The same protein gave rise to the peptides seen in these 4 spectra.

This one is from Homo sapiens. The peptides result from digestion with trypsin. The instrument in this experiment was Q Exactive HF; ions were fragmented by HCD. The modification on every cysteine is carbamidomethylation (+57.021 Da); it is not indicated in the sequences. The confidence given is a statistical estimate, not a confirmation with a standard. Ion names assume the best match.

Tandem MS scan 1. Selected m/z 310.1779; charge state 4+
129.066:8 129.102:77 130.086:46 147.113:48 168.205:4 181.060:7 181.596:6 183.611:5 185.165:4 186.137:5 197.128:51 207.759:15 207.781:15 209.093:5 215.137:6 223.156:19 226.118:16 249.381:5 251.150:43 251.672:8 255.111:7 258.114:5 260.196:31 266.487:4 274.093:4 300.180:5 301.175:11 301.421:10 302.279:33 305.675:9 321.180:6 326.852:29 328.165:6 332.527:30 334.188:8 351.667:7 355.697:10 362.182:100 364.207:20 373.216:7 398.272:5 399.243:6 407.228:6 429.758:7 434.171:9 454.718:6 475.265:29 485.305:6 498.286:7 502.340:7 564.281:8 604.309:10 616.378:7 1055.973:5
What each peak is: 129.102 -> y1-18 | 130.086 -> y1-17 | 147.113 -> y1 | 181.596 -> b3-18^2+ | 186.137 -> y3-17^2+ | 215.137 -> a2 | 223.156 -> internal IH-28 | 251.150 -> internal IH | 251.672 -> y4^2+ | 260.196 -> y2 | 300.180 -> y5-17^2+ | 305.675 -> precursor-18^4+ | 332.527 -> y8^3+ | 362.182 -> b3-18 | 364.207 -> y6-18^2+ | 373.216 -> y6^2+ | 429.758 -> y7^2+ | 475.265 -> b4-18 | 485.305 -> y4-17 | 498.286 -> y8^2+ | 502.340 -> y4 | 604.309 -> b5-18 | 616.378 -> y5
Peptide call: EIHLENNKLK
Assignment confidence: 0.99

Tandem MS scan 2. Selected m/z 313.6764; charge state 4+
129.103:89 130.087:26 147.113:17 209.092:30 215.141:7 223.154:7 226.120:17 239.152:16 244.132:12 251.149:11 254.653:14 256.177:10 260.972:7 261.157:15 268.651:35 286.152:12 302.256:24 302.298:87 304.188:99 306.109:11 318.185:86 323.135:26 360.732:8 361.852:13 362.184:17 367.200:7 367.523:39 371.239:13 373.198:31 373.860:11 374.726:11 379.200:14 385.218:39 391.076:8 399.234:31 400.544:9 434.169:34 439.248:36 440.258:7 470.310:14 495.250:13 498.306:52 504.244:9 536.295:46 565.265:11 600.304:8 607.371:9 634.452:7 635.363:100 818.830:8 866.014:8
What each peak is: 129.103 -> y1-18 | 130.087 -> y1-17 | 147.113 -> y1 | 239.152 -> b2-17 | 244.132 -> y2-17 | 256.177 -> b2 | 261.157 -> y2 | 318.185 -> b5^2+ | 374.726 -> b6^2+ | 385.218 -> b3 | 399.234 -> internal REI | 439.248 -> b7^2+ | 470.310 -> a4 | 498.306 -> b4 | 504.244 -> y4 | 536.295 -> internal REIH | 600.304 -> y5-17 | 607.371 -> a5 | 635.363 -> b5
Peptide call: VREIHLENNK
Assignment confidence: 0.99

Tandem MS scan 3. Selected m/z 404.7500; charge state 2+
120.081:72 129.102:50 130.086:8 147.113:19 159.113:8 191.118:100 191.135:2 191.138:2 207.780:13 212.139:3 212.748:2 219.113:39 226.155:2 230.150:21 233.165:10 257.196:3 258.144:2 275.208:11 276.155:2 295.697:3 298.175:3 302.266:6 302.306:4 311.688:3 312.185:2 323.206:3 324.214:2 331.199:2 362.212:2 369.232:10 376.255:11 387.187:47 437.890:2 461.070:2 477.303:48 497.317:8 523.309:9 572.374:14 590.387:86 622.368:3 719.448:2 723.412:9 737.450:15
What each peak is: 120.081 -> immonium F | 129.102 -> y1-18 | 130.086 -> y1-17 | 147.113 -> y1 | 191.118 -> a2 | 219.113 -> b2 | 230.150 -> y4-18^2+ | 257.196 -> y2-18 | 275.208 -> y2 | 295.697 -> y5^2+ | 331.199 -> internal TTK | 369.232 -> y6^2+ | 376.255 -> y3 | 477.303 -> y4 | 572.374 -> y5-18 | 590.387 -> y5 | 719.448 -> y6-18 | 737.450 -> y6
Peptide call: AFLTTKK
Assignment confidence: 0.99

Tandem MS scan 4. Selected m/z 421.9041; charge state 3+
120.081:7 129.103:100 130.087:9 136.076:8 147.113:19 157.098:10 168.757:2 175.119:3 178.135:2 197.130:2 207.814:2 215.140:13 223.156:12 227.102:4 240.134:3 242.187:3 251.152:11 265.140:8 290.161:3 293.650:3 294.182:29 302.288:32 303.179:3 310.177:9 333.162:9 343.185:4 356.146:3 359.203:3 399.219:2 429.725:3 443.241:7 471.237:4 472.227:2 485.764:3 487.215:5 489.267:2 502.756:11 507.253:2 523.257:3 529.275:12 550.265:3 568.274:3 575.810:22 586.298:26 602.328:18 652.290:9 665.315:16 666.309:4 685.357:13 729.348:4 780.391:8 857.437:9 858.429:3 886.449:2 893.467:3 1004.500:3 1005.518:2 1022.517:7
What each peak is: 120.081 -> immonium F | 129.103 -> y1-18 | 130.087 -> y1-17 | 147.113 -> y1 | 242.187 -> b2 | 294.182 -> y2 | 485.764 -> b8^2+ | 487.215 -> internal KEND | 502.756 -> y8-18^2+ | 523.257 -> y4 | 575.810 -> y9^2+ | 652.290 -> y5 | 780.391 -> y6 | 893.467 -> y7 | 1004.500 -> y8-18 | 1022.517 -> y8
Peptide call: IKEIKENDFK
Assignment confidence: 0.99

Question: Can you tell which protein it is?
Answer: Asporin (ASPN, Q9BXN1).

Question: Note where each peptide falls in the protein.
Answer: IKEIKENDFK (114-123), AFLTTKK (145-151), VREIHLENNK (291-300), EIHLENNKLK (293-302).

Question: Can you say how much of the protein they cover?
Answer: The sequence coverage is 29 of 380 residues, equal to 8%.